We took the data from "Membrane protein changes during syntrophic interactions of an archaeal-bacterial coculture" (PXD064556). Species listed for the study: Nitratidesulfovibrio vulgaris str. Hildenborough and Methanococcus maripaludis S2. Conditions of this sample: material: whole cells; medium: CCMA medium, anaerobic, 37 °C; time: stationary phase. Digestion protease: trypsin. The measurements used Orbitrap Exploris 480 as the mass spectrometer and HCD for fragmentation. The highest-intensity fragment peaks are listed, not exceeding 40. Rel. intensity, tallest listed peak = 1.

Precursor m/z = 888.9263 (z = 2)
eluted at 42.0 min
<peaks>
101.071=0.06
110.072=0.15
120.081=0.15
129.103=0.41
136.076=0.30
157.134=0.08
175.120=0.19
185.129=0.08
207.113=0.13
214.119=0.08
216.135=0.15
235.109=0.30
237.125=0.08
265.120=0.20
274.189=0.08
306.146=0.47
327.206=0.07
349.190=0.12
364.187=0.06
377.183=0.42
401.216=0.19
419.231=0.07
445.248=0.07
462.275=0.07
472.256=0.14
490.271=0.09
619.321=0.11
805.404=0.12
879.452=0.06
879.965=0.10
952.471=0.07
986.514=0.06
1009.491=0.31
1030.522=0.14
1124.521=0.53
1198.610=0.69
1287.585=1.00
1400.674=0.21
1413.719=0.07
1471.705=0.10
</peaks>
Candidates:
1. YAAAIYN[Deamidated]GFWFAPER [near certain]
PTMs: deamidation on N7
Matched intensity: 69%
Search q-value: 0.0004
Protein match: Argininosuccinate synthase (argG, P61522)
Protein positions: 308-322
Precursor neutral mass: 1775.838 Da
Interpreted peaks: y1 = 175.120, y3 = 401.216, y4 = 472.256, y5 = 619.321, y6 = 805.404, y7 = 952.471, y8 = 1009.491, y9 = 1124.521, y10 = 1287.585, y11 = 1400.674, y12 = 1471.705, b2 = 235.109, b3 = 306.146, b4 = 377.183, b5 = 490.271, a2 = 207.113, a4 = 349.190, a5 = 462.275, internal-AI-CO = 157.134, internal-AI = 185.129, internal-AAA = 214.119, internal-AAAI = 327.206, internal-AAIY = 419.231, immonium F = 120.081, immonium Y = 136.076